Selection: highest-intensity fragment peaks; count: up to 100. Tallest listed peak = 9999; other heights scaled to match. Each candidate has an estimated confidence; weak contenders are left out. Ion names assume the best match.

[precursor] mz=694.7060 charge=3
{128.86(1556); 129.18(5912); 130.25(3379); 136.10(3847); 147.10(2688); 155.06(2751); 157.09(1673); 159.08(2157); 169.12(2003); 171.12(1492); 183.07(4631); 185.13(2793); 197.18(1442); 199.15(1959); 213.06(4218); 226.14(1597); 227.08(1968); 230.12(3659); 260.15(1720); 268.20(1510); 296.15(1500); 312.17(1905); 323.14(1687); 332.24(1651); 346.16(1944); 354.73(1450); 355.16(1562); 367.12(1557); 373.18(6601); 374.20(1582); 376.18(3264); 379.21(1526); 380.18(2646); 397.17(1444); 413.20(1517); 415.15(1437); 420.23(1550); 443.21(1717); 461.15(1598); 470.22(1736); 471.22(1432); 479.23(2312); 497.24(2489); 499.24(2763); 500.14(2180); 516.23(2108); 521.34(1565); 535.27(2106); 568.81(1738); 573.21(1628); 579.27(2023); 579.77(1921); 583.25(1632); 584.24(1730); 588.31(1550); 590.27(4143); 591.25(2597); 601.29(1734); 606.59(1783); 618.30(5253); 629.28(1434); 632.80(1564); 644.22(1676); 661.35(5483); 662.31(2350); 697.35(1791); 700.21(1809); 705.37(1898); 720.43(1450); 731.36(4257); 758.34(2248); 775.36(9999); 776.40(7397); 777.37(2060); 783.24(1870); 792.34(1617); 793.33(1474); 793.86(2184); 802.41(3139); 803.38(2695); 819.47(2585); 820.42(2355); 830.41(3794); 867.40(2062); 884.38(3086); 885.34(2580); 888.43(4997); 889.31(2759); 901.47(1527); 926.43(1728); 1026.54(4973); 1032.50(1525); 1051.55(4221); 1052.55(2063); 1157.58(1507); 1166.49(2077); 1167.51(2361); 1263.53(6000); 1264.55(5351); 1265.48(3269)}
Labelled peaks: 147.10 = y1+, 260.15 = y2+, 373.18 = y3+, 661.35 = y6+, 775.36 = y7+, 888.43 = y8+, 1051.55 = y9+, 1166.49 = y10+, 584.24 = y10++, 1263.53 = y11+, 632.80 = y11++, 793.86 = y14++, 230.12 = b2+, 497.24 = b5+, 346.16 = b7++, 819.47 = b8+, 516.23 = b10++, 758.34 = y7-NH3+, 213.06 = b2-NH3+, 479.23 = b5-H2O+, 802.41 = b8-NH3+, 136.10 = Y immonium, 374.20 = y3+ M+1, 662.31 = y6+ M+1, 889.31 = y8+ M+1, 1052.55 = y9+ M+1, 1264.55 = y11+ M+1
Match: TKPIGPPQPDYINGC[Carbamidomethyl]ALLK
Conf.: secure
Elemental formula: C94H152N24O27S
Theoretical neutral mass: 2081.0979 Da
Error: -0.9 ppm
Explained intensity: 36%
Bond coverage: 12 of 18
From protein: 2-amino-4-hydroxy-6-hydroxymethyldihydropteridine diphosphokinase (Tery_0688, Q118E9)
Position in protein: 56-74
Observed mass: 2081.096 Da

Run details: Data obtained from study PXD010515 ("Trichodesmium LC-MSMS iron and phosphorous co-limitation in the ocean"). Sample source (organism): Trichodesmium erythraeum IMS101. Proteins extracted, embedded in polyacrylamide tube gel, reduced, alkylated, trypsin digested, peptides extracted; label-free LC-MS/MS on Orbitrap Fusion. Protease used: trypsin. The instrument in this experiment was Orbitrap Fusion. MS2 resolution: low (0.5 m/z tolerance).